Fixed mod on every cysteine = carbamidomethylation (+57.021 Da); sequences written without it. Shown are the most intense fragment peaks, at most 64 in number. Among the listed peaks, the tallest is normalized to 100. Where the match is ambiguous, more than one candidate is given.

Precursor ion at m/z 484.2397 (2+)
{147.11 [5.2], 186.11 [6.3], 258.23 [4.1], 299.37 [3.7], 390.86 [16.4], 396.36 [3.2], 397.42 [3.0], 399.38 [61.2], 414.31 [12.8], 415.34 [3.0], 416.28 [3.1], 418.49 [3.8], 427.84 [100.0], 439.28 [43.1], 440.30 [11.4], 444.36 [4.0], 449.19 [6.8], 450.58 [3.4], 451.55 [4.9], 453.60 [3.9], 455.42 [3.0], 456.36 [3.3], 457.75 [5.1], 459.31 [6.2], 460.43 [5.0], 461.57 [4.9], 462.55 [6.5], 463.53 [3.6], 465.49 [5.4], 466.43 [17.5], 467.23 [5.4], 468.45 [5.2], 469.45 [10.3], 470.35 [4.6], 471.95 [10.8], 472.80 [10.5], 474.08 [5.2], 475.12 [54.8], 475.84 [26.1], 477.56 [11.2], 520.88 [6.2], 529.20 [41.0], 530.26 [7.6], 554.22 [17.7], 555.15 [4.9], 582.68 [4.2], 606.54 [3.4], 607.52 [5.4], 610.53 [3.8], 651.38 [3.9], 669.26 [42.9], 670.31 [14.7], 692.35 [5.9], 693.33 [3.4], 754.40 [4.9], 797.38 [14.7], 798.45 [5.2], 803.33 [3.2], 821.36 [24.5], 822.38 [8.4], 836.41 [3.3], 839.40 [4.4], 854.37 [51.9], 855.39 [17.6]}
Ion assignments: 147.11 is y1 +K, 439.28 is y3 +YE, 554.22 is y4 +D, 669.26 is y5 +D, 797.38 is y6 +K, 399.38 is y6^2, 854.37 is y7 +G, 427.84 is y7^2, 414.31 is b4, 529.20 is b5 +D, 692.35 is b6 +Y, 821.36 is b7 +E, 258.23 is y2-18, 836.41 is y7-18, 803.33 is b7-18, 475.12 is parent-18^2, 415.34 is b4+i, 440.30 is y3+i, 530.26 is b5+i, 555.15 is y4+i, 670.31 is y5+i, 693.33 is b6+i, 798.45 is y6+i, 822.38 is b7+i, 855.39 is y7+i
Candidate: IGKDDYEK
Estimated confidence: 0.99
Next best: none found
Modified residues: none | Elemental formula: C42H66N10O16 | Precursor mass error: -1.0 ppm | Matched intensity: 69% | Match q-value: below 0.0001 | Neutral mass: 966.465 Da

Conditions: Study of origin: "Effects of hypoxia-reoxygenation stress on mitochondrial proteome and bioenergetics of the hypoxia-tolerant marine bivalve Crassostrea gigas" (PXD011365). The biological material was derived from Magallana gigas. The study asks how hypoxia-reoxygenation stress changes mitochondrial function and the mitochondrial proteome and phosphoproteome of the hypoxia-tolerant Pacific oyster. Gill mitochondria from oysters exposed to normoxia (control), 24 h hypoxia, or hypoxia followed by 1 h reoxygenation were analysed. Total mitochondrial proteome (n=3 per condition) and phosphoprotein-enriched fractions (n=5 per condition) were measured. Sample conditions: material: gill mitochondria; extract: phosphoprotein-enriched mitochondrial proteins. Protein cleavage by trypsin. Low-resolution MS/MS; allow 0.5 m/z on fragment masses.